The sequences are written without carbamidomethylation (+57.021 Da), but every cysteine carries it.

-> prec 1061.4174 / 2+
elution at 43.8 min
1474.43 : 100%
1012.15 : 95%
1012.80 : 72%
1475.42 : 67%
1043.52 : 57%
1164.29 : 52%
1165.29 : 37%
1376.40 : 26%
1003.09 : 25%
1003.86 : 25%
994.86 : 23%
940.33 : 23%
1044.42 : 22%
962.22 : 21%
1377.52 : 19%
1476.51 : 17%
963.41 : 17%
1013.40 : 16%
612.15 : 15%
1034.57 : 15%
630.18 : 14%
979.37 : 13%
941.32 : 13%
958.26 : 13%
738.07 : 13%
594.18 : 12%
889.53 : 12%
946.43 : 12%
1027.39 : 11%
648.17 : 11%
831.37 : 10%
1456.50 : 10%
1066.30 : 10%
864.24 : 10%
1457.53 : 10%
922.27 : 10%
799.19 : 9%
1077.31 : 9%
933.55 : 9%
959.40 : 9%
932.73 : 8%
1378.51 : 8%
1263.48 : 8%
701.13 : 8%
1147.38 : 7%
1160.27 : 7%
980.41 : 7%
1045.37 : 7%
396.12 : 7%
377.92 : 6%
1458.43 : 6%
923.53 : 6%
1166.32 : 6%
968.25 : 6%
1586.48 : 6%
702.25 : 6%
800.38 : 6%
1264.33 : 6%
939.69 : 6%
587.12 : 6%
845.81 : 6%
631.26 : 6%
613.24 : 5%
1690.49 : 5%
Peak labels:
799.19: y7
962.22: y8 +Y
1077.31: y9 +D
1164.29: y10 +S
1263.48: y11 +V
1474.43: y13 +PN
1690.49: y15 +SE
845.81: y15^2
889.53: y16^2 +S
932.73: y17^2 +S
968.25: y18^2 +A
648.17: b7
958.26: b10 +PNV
1160.27: b12 +SD
587.12: y6-H3PO4
701.13: y7-H3PO4
864.24: y8-H3PO4
979.37: y9-H3PO4
1066.30: y10-H3PO4
1147.38: y10-NH3
1376.40: y13-H3PO4
1456.50: y13-H2O
630.18: b7-H2O
940.33: b10-H2O
1027.39: b11-H2O
1012.15: precursor-H3PO4^2
631.26: b7-H2O+i
800.38: y7+i
941.32: b10-H2O+i
959.40: b10+i
980.41: y9-H3PO4+i
1165.29: y10+i
1264.33: y11+i
1457.53: y13-H2O+i
1475.42: y13+i
Candidates:
1) EGASSSEPNVSDYNS[Phospho]DNAAK, 95%
Modifications: phosphorylation on S15
Elemental formula: C81H125N24O41P
Calculated mass: 2120.8172 Da
Bond coverage: 10 of 19
Protein match: Diacylglycerol kinase gamma (Dgkg, Q91WG7)
Residues: 93-112
Species: Mus musculus
Order not shown by the fragments: E1-G2, S6-E7, P8-N9, N14-K20

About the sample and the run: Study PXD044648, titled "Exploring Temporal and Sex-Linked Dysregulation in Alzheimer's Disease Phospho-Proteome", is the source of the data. Sample origin: Mus musculus. Conditions of this sample: material: hippocampus; time: 9 months of age; extract: TiO2-enriched phosphopeptides. Peptides were generated by digestion with trypsin. Mass spectrometer: LTQ Orbitrap Elite. Fragmentation method: CID. Fragment m/z values are accurate only to about 0.5.